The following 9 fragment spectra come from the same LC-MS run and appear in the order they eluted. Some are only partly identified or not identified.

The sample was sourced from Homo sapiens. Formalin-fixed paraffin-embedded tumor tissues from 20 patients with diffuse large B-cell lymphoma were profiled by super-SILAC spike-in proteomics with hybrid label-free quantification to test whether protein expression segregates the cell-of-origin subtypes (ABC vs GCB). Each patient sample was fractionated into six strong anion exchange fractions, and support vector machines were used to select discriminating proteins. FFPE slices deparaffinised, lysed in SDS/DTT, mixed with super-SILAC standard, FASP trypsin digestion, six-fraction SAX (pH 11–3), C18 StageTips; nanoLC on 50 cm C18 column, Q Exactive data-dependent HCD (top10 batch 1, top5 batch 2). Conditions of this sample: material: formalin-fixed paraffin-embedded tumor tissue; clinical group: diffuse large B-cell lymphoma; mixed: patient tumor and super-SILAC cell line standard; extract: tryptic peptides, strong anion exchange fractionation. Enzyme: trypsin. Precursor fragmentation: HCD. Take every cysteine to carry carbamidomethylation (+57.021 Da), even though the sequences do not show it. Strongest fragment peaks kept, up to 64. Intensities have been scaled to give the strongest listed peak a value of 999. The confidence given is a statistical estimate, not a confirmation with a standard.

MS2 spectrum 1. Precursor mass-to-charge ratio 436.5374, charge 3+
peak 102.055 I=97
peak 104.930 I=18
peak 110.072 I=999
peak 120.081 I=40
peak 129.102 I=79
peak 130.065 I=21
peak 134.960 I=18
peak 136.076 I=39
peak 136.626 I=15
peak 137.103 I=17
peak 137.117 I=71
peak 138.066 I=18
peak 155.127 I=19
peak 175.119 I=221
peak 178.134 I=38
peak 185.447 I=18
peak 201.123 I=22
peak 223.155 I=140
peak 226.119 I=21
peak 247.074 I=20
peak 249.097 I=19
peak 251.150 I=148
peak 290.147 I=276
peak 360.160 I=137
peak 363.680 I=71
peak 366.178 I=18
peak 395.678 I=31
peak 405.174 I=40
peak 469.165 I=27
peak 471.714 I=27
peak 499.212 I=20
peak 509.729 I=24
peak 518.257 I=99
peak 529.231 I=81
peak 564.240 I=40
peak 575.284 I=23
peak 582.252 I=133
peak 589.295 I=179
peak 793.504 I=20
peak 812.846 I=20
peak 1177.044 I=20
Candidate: HLN(+0.98)SEHALDDR - 99%
Mods: deamidation on N3; Molecular formula: C53H82N18O21; Taxon: Homo sapiens; Residues the ladder does not order: H1-L2, S4-E5
Labelled peaks:
102.055 imm E
110.072 imm H
175.119 y(1)
223.155 a(2)
251.150 b(2)
290.147 y(2)
360.160 b(6)++
363.680 y(6)++
366.178 b(3)
395.678 b(7)++
405.174 y(3)
469.165 internal N(+0.98)SEH
471.714 y(8)++
509.729 b(9)++
518.257 y(4)
529.231 y(9)++
564.240 b(5)-H2O
582.252 b(5)
589.295 y(5)

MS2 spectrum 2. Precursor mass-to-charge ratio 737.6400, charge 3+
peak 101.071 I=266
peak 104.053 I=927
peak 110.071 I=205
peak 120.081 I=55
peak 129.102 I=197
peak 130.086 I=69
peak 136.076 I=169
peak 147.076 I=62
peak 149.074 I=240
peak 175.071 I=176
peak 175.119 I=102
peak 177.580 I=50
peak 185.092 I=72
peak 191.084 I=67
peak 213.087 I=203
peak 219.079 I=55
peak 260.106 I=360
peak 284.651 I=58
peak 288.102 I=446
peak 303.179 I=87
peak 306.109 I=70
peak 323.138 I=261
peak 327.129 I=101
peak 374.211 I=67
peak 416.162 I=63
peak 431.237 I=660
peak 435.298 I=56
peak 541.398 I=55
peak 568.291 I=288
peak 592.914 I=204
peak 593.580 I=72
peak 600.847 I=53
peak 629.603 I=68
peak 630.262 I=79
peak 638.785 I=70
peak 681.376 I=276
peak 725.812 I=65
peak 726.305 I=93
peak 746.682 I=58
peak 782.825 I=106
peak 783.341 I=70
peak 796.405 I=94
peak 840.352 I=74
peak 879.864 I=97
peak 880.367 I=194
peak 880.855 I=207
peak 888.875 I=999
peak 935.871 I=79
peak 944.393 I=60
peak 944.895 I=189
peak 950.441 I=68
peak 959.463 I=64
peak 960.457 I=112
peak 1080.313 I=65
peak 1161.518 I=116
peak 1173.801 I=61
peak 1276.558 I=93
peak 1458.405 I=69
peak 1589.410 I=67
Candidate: SSMQPDNSSDSDYDLHGAQR with an M+1 precursor - 90%
Mods: none; Molecular formula: C87H132N28O38S; Taxon: Homo sapiens; Residues the ladder does not order: S11-D12
Labelled peaks:
101.071 imm Q
104.053 imm M
110.071 imm H
136.076 imm Y
147.076 a(2)
175.071 b(2)
175.119 y(1)
185.092 internal PD-CO
191.084 internal SM-CO
213.087 internal PD
219.079 internal SM
260.106 internal MQ
284.651 y(5)++
288.102 b(3)-H2O
303.179 y(2)
306.109 b(3)
327.129 internal PDN
374.211 y(3)
416.162 b(4)-H2O
431.237 y(4)
568.291 y(5)
630.262 y(11)-NH3++
638.785 y(11)++
681.376 y(6)
725.812 y(13)++
782.825 y(14)++
796.405 y(7)
840.352 y(15)++
879.864 y(16)-H2O++
880.367 y(16)-NH3++
888.875 y(16)++
944.393 y(17)-NH3++
944.895 y(17)-NH3++ M+1
959.463 y(8)
1161.518 y(10)
1276.558 y(11)

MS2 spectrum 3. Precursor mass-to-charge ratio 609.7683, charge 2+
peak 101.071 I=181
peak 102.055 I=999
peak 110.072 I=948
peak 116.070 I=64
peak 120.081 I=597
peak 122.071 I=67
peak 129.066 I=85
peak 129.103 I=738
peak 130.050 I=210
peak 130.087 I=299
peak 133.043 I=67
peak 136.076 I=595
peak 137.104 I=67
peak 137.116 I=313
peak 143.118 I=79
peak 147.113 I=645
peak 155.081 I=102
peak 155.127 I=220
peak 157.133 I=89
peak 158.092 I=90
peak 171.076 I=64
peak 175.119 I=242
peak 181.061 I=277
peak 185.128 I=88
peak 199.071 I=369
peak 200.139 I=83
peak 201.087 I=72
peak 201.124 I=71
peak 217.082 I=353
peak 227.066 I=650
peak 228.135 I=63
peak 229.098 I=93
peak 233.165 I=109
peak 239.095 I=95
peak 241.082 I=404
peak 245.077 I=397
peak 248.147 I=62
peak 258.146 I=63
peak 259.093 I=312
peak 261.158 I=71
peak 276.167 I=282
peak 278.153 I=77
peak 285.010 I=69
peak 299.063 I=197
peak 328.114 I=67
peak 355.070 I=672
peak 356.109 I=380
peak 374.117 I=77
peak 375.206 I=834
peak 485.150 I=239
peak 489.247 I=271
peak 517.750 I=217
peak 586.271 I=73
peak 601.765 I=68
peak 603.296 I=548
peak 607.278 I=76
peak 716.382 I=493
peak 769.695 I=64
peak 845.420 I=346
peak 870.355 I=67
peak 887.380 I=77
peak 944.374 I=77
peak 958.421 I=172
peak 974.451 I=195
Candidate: EDEELNNPMK - 99%
Mods: none; Molecular formula: C49H79N13O21S; Taxon: Homo sapiens; Residues the ladder does not order: E1-D2
Labelled peaks:
102.055 a(1)
129.103 y(1)-H2O
130.087 y(1)-NH3
147.113 y(1)
200.139 internal LN-CO
217.082 a(2)
227.066 b(2)-H2O
228.135 internal LN
229.098 internal PM
241.082 internal EE-H2O
245.077 b(2)
259.093 internal EE
278.153 y(2)
356.109 b(3)-H2O
374.117 b(3)
375.206 y(3)
485.150 b(4)-H2O
489.247 y(4)
586.271 y(5)-NH3
603.296 y(5)
716.382 y(6)
845.420 y(7)
974.451 y(8)

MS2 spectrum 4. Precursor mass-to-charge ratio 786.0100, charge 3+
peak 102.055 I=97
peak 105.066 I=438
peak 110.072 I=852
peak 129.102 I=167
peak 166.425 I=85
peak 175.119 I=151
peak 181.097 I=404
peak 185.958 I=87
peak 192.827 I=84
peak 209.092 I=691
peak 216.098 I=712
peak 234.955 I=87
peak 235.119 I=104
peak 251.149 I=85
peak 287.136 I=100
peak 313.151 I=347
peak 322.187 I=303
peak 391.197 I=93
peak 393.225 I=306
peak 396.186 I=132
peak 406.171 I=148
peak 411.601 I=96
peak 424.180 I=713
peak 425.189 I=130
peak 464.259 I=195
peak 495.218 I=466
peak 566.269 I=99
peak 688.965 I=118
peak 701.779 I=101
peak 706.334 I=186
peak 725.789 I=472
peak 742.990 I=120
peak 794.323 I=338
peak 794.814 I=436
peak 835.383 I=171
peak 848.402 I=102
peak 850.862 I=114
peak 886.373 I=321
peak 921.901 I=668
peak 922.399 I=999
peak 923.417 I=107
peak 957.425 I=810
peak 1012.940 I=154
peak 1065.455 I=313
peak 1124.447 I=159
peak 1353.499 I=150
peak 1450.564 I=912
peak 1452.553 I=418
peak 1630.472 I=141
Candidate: EPSQAAAIHPDNCEESEVSER with an M+1 precursor - 90%
Mods: only the fixed ones; Molecular formula: C94H147N29O40S; Taxon: Homo sapiens; Residues the ladder does not order: E1-Q4, D11-N12, C13-E14, S16-V18, S19-E20
Labelled peaks:
102.055 a(1)
110.072 imm H
175.119 y(1)
209.092 b(2)-H2O
216.098 internal SQ
235.119 internal HP
251.149 internal IH
287.136 y(2)-NH3
313.151 internal PSQ
322.187 internal AIH
391.197 y(3)
393.225 internal AAIH
424.180 b(4)-H2O
495.218 b(5)-H2O
706.334 y(6)
725.789 y(12)++
794.323 y(13)++
835.383 y(7)
850.862 y(14)++
886.373 y(15)++
921.901 y(16)++
922.399 y(16)++ M+1
957.425 y(17)++
1012.940 y(18)-NH3++
1124.447 y(9)
1353.499 y(11)
1450.564 y(12)

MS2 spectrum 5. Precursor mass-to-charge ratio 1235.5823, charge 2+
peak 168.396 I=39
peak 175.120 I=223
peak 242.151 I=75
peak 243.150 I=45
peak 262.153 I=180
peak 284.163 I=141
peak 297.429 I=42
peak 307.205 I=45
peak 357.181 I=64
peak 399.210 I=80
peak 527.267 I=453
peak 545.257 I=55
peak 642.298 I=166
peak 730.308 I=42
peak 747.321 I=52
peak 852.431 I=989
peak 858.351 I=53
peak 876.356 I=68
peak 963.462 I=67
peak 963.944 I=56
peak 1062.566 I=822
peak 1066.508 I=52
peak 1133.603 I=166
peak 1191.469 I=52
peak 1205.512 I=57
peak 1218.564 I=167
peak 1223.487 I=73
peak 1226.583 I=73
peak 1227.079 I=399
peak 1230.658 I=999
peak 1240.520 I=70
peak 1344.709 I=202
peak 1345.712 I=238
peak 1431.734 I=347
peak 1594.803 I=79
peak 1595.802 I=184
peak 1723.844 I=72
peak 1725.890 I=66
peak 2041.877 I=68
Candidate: STLQDSDEYSNPAPLPLDQHSR - 99%
Mods: none; Molecular formula: C104H160N30O40; Taxon: Homo sapiens; Residues the ladder does not order: S1-D5, S6-D7, P14-L15, P16-L17
Labelled peaks:
175.120 y(1)
242.151 internal LQ
262.153 y(2)
284.163 b(3)-H2O
399.210 y(3)
527.267 y(4)
545.257 b(5)
642.298 y(5)
747.321 b(7)
852.431 y(7)
858.351 b(8)-H2O
876.356 b(8)
963.462 y(17)++
1062.566 y(9)
1133.603 y(10)
1223.487 b(11)-NH3
1226.583 parent-H2O++
1227.079 parent-NH3++
1230.658 y(11)
1240.520 b(11)
1344.709 y(12)
1345.712 y(12) M+1
1431.734 y(13)
1594.803 y(14)
1723.844 y(15)

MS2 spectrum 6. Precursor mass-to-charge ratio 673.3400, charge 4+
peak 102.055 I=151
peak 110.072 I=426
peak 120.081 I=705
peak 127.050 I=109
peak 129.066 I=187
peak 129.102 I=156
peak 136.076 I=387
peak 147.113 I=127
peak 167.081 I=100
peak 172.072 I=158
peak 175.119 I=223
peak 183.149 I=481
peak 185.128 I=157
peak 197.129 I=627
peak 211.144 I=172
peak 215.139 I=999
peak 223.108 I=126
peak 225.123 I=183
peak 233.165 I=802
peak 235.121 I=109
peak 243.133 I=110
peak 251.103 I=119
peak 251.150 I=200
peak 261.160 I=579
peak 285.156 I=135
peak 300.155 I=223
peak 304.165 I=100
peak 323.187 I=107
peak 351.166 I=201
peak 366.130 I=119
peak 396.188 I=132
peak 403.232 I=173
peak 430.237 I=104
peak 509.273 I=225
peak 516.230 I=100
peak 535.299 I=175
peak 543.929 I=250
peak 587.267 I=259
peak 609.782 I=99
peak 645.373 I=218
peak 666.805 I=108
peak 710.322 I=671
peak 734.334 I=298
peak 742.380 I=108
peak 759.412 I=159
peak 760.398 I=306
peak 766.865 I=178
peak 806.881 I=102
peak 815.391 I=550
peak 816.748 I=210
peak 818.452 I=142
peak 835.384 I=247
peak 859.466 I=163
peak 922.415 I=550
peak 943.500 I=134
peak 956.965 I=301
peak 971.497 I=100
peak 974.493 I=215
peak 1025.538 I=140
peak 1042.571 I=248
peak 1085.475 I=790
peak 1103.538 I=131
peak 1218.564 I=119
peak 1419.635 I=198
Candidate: EIGNLLHPSVPISNDEDVDNKVER with an M+1 precursor - 90%
Mods: none; Molecular formula: C114H185N33O42; Taxon: Homo sapiens; Residues the ladder does not order: E1-I2, N4-H7, P8-V10, N20-K21
Labelled peaks:
102.055 a(1)
110.072 imm H
172.072 internal GN
175.119 y(1)
183.149 internal PI-CO
197.129 internal VP
211.144 internal PI
215.139 a(2)
225.123 b(2)-H2O
235.121 internal HP
243.133 b(2)
251.150 internal LH
285.156 internal IGN
300.155 b(3)
304.165 y(2)
323.187 y(5)++
396.188 b(4)-H2O
403.232 y(3)
430.237 y(7)++
509.273 b(5)-H2O
543.929 y(14)+++
609.782 y(10)++
645.373 y(5)
666.805 y(11)++
710.322 y(12)++
742.380 y(6)-H2O
759.412 b(7)-H2O
760.398 y(6)
766.865 y(13)++
806.881 y(14)-NH3++
815.391 y(14)++
859.466 y(7)
943.500 b(9)-H2O
956.965 y(17)++
974.493 y(8)
1042.571 b(10)-H2O
1103.538 y(9)
1218.564 y(10)
1419.635 y(12)

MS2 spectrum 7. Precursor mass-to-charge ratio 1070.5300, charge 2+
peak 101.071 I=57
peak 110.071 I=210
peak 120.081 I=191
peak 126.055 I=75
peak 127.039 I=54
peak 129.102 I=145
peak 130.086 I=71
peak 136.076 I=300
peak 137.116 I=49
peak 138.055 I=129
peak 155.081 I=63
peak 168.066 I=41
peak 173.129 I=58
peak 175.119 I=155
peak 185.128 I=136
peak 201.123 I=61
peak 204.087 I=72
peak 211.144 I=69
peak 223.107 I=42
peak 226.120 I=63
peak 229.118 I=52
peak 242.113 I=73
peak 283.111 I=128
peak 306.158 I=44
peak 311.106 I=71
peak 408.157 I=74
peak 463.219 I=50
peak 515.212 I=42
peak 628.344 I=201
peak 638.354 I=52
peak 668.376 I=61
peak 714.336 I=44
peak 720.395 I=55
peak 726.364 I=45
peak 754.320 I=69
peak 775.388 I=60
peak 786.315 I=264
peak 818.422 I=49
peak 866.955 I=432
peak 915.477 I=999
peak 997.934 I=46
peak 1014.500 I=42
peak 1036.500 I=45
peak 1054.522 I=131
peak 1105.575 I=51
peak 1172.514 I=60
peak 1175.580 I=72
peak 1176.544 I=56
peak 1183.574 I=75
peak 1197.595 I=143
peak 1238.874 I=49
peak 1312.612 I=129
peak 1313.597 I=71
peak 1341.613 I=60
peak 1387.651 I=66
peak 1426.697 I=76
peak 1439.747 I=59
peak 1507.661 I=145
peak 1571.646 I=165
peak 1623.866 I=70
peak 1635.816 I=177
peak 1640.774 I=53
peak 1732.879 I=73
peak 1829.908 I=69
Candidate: M(+15.99)YPPPLIEEPAFNVSYTR - 90%
Mods: oxidation on M1; Molecular formula: C99H146N22O29S; Taxon: Homo sapiens; Residues the ladder does not order: M1-Y2, P5-I7, A11-T17
Labelled peaks:
120.081 imm F
136.076 imm Y
175.119 y(1)
211.144 internal PL
283.111 a(2)
311.106 b(2)
408.157 b(3)
818.422 y(14)++
866.955 y(15)++
915.477 y(16)++
1054.522 y(9)
1183.574 b(10)
1312.612 y(11)
1635.816 y(14)
1732.879 y(15)
1829.908 y(16)

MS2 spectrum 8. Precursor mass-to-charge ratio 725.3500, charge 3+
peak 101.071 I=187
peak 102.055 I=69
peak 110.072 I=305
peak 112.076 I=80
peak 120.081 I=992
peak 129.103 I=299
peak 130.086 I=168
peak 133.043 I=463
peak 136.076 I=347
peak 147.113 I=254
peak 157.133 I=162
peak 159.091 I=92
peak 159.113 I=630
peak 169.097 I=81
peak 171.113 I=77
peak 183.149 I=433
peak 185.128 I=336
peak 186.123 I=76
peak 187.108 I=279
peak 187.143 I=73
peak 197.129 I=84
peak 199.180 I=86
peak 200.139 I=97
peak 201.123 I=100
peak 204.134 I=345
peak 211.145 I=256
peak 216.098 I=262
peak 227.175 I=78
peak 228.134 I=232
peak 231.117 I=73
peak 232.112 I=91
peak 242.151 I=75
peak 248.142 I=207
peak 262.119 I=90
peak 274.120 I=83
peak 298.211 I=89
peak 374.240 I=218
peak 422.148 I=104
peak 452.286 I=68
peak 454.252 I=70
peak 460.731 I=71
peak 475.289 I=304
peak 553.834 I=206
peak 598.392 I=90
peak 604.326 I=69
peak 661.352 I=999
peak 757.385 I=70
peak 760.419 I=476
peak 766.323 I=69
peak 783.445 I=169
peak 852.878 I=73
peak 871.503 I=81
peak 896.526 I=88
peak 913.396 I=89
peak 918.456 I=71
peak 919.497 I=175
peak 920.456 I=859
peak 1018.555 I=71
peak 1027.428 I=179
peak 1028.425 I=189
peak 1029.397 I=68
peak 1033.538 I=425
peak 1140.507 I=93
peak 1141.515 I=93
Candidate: SVSQGFCFN(+0.98)ILCVGETGLGK - 50%; or SVSQGFCFNILCVGETGLGK with an M+1 precursor - 45%
The extra dalton could be deamidation or an isotope peak.
Taxon: Homo sapiens
Labelled peaks (top candidate):
101.071 imm Q
102.055 imm E
120.081 imm F
129.103 y(1)-H2O
130.086 y(1)-NH3
133.043 imm C(cam)
147.113 y(1)
159.113 y(3)++
169.097 b(2)-H2O
171.113 internal GL
186.123 y(2)-H2O
187.108 b(2)
199.180 internal IL-CO
204.134 y(2)
216.098 internal SQ
227.175 internal IL
228.134 internal GLG
374.240 y(4)
460.731 y(9)++
475.289 y(5)
604.326 y(6)
661.352 y(7)
760.419 y(8)
766.323 b(7)
913.396 b(8)
920.456 y(9)
1028.425 b(9)
1033.538 y(10)
1141.515 b(10)

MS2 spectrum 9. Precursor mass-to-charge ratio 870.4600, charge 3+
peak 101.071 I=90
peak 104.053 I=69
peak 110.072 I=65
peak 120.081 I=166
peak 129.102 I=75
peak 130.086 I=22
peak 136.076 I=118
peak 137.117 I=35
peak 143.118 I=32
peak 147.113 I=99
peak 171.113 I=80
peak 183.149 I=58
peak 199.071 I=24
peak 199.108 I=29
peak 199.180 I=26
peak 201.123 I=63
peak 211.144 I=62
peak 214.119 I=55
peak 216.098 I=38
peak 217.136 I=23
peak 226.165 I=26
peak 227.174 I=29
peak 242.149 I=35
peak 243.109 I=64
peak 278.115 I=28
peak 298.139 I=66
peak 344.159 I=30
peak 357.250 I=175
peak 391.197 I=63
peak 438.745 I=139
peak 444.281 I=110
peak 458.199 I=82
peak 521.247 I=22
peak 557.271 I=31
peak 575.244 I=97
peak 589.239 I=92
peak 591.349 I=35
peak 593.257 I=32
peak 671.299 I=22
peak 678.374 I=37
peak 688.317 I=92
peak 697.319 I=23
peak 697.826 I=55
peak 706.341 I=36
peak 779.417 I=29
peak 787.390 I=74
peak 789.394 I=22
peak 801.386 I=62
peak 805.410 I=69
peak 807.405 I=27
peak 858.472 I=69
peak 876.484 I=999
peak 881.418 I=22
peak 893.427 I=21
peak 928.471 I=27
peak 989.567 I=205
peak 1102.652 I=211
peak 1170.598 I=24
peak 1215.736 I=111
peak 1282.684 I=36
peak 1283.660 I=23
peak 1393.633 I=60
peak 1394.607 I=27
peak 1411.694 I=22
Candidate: ESVNYLVSQQNMLLIPTSFSPLK with an M+1 precursor - 65%; or ESVNYLVSQQN(+0.98)MLLIPTSFSPLK - 10%; or ESVNYLVSQQ(+0.98)NMLLIPTSFSPLK - 10%; or ESVNYLVSQ(+0.98)QNMLLIPTSFSPLK - 5%
Taxon: Homo sapiens
Labelled peaks (top candidate):
101.071 imm Q
104.053 imm M
120.081 imm F
129.102 y(1)-H2O
130.086 y(1)-NH3
136.076 imm Y
147.113 y(1)
171.113 internal PT-CO
183.149 internal IP-CO
199.071 b(2)-H2O
199.108 internal PT
199.180 internal LL-CO
211.144 internal IP
214.119 internal VN
216.098 internal SQ
227.174 internal LL
243.109 internal QN
278.115 internal NY
298.139 b(3)-H2O
344.159 internal SQQ
357.250 y(3)
391.197 internal NYL
438.745 y(8)++
444.281 y(4)
458.199 internal SQQN
575.244 b(5)-H2O
591.349 y(5)
593.257 b(5)
678.374 y(6)
706.341 b(6)
787.390 b(7)-H2O
805.410 b(7)
858.472 y(8)-H2O
876.484 y(8)
989.567 y(9)
1102.652 y(10)
1215.736 y(11)
1393.633 b(12)